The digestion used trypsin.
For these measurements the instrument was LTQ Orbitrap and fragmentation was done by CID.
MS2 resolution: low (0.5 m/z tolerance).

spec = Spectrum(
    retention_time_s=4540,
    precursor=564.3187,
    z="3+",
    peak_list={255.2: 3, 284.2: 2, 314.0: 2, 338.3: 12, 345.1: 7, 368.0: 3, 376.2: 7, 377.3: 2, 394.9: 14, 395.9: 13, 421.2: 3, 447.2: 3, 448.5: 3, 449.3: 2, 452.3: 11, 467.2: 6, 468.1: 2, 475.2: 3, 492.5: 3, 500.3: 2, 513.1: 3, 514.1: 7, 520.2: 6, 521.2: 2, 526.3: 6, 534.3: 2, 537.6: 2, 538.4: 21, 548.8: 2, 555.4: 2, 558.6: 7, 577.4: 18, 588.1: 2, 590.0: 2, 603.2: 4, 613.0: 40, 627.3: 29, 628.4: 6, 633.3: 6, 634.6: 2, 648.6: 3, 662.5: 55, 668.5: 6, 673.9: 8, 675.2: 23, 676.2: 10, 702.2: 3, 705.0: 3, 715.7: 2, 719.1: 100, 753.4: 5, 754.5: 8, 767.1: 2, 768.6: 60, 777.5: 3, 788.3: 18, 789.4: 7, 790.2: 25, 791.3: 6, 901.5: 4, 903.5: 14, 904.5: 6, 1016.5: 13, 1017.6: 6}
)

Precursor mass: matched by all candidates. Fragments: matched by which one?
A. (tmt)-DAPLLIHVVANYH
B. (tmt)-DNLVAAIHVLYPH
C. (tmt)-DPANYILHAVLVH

The answer is C. Tally of matched b and y ions: 7 for A, 5 for B and 22 for C.

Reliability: almost certain
Fragment matches: 255.2 [y2 +VH], 368.0 [y3 +L], 467.2 [y4 +V], 538.4 [y5 +A], 675.2 [y6 +H], 338.3 [y6++], 788.3 [y7 +L], 394.9 [y7++], 901.5 [y8 +I], 673.9 [y12++], 345.1 [b1 +(tmt)-D], 513.1 [b3 +PA], 627.3 [b4 +N], 790.2 [b5 +Y], 903.5 [b6 +I], 452.3 [b6++], 1016.5 [b7 +L], 577.4 [b8++ +H], 613.0 [b9++ +A], 662.5 [b10++ +V], 719.1 [b11++ +L], 768.6 [b12++ +V], 520.2 [y5-H2O], 468.1 [y4 M+1], 521.2 [y5-H2O M+1], 628.4 [b4 M+1], 676.2 [y6 M+1], 789.4 [y7 M+1], 791.3 [b5 M+1], 904.5 [b6 M+1], 1017.6 [b7 M+1]